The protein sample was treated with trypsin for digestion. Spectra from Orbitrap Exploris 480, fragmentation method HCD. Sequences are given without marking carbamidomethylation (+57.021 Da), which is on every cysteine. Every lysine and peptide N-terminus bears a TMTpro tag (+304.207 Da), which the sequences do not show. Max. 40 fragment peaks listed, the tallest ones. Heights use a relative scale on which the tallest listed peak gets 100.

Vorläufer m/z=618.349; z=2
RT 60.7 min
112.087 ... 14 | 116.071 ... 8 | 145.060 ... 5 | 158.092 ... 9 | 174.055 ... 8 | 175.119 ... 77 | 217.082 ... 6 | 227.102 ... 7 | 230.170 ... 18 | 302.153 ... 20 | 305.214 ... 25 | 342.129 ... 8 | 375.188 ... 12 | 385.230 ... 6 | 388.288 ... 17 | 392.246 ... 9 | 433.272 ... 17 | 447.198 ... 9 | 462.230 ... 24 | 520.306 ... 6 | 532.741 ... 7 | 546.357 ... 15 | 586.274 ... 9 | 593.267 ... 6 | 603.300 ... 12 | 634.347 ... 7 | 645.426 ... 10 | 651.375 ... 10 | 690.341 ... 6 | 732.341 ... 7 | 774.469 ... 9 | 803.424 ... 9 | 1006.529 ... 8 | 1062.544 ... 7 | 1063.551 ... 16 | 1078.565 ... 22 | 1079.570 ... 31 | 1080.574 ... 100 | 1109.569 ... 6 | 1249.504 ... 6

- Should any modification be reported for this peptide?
  The answer is no.

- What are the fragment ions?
  175.119: y1 +R
462.230: y4 +ASE
690.341: y6 +VE
803.424: y7 +L
433.272: b1 +Q
546.357: b2 +L
645.426: b3 +V
774.469: b4 +E
158.092: y1-NH3
112.087: R-NH3 immonium
305.214: whole tag

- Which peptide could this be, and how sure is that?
  QLVEASER (0.99)

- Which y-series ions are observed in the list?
  y1, y4, y6 and y7.

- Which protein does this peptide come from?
  Serine/threonine-protein kinase MRCK beta (CDC42BPB, Q9Y5S2), residues 548 to 555.

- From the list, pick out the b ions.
  b1, b2, b3 and b4.